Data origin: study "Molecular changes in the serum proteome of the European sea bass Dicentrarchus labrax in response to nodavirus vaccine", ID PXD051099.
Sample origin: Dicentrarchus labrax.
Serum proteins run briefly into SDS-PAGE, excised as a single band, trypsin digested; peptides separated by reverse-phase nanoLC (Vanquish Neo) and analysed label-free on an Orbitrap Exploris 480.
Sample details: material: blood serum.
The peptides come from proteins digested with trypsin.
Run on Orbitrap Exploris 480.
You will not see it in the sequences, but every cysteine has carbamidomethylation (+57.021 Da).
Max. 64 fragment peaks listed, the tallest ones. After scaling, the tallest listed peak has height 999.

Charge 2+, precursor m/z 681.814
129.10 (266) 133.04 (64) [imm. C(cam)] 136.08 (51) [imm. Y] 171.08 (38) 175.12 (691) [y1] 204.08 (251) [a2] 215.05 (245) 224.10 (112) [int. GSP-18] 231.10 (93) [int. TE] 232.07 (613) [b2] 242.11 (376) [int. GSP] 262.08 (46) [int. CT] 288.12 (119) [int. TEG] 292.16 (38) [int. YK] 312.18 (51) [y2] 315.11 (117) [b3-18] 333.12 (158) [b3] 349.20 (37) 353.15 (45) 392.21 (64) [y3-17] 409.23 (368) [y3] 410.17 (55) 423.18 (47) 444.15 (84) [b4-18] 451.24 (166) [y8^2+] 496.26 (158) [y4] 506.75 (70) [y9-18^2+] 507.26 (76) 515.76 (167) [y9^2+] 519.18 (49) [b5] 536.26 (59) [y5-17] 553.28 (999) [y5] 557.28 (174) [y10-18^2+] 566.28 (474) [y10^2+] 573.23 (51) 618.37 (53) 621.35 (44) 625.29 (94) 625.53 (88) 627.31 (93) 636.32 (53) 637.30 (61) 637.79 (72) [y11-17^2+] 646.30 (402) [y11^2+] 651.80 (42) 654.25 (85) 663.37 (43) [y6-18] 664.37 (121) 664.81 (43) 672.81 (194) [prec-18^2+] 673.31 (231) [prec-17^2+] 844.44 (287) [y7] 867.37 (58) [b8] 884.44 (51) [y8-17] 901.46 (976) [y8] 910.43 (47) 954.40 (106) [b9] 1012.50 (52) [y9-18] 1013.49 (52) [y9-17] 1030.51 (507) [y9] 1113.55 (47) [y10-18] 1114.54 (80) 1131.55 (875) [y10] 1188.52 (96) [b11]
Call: ACTEGYKGSPHR
How sure: 0.99
PTMs: only the fixed ones | Matched intensity: 85% | Protein's organism: Dicentrarchus labrax